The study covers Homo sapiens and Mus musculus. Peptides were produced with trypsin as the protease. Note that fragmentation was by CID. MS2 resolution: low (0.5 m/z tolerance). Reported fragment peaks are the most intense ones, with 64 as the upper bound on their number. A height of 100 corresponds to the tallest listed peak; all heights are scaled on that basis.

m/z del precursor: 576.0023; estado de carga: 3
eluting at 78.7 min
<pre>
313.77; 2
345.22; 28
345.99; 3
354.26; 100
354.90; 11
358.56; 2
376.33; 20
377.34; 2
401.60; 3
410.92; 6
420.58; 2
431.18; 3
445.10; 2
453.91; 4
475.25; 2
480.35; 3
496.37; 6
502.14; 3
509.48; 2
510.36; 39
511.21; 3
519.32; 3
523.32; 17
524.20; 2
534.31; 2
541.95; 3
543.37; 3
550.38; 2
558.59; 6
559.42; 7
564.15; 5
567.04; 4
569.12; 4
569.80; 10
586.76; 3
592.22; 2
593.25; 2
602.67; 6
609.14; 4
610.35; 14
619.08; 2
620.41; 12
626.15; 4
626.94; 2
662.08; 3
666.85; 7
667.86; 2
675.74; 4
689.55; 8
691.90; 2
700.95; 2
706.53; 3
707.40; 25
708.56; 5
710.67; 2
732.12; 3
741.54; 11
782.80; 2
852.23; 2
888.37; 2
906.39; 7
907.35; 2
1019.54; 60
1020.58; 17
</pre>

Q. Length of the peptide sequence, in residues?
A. 13 residues long.

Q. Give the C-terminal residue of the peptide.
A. Lysine, written K.

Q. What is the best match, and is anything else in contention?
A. MLNIHPSLLPSFK[TMT6plex] - near certain, 98%

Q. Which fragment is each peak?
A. 376.33 (y1) | 377.34 (y1 iso1) | 453.91 (b8++) | 510.36 (b9++) | 523.32 (y2) | 524.20 (y2 iso1) | 610.35 (y3) | 707.40 (y4) | 708.56 (y4 iso1) | 741.54 (y11++) | 906.39 (b8) | 907.35 (b8 iso1) | 1019.54 (b9)